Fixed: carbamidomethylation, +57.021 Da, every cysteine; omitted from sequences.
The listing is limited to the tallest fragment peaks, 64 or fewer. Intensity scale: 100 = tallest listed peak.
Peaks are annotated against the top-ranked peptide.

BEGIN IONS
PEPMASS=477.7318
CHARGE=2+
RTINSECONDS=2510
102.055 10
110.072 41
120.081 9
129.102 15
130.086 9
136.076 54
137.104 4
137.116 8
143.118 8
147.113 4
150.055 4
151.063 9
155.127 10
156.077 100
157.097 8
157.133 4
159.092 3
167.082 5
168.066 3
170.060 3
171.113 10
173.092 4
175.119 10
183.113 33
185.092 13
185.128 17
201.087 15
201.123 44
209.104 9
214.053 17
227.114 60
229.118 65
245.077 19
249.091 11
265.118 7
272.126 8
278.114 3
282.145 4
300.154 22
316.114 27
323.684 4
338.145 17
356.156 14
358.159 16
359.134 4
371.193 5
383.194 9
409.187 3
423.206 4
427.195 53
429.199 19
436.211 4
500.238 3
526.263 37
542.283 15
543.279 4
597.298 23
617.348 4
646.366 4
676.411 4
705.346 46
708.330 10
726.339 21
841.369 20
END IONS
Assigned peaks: 156.077 -> y1 +H, 227.114 -> y2 +A, 356.156 -> y3 +E, 427.195 -> y4 +A, 526.263 -> y5 +V, 597.298 -> y6 +A, 726.339 -> y7 +E, 841.369 -> y8 +D, 229.118 -> b2 +LD, 358.159 -> b3 +E, 429.199 -> b4 +A, 209.104 -> y2-H2O, 338.145 -> y3-H2O, 409.187 -> y4-H2O, 708.330 -> y7-H2O, 201.123 -> a2, 143.118 -> AV-CO internal, 171.113 -> AV internal, 173.092 -> EA-CO internal, 201.087 -> EA internal, 245.077 -> DE internal, 272.126 -> AEA internal, 282.145 -> EAV-H2O internal, 300.154 -> EAV internal, 316.114 -> DEA internal, 371.193 -> EAVA internal, 102.055 -> immonium E, 110.072 -> immonium H
Possible sequences:
  LDEAVAEAH (confidence 0.99)
Chemical formula: C40H63N11O16; Theoretical neutral mass: 953.4454 Da; Precursor error: +3.8 ppm; Matched intensity: 65%; Observed mass: 953.449 Da; Residues whose order the peaks leave open: none

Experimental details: The sample material stems from Homo sapiens. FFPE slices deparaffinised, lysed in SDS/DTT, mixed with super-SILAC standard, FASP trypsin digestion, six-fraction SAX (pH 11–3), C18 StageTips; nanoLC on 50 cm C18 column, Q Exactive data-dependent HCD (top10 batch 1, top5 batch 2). Sample conditions: material: formalin-fixed paraffin-embedded tumor tissue; clinical group: diffuse large B-cell lymphoma; mixed: patient tumor and super-SILAC cell line standard; extract: tryptic peptides, strong anion exchange fractionation. Fragmented using HCD.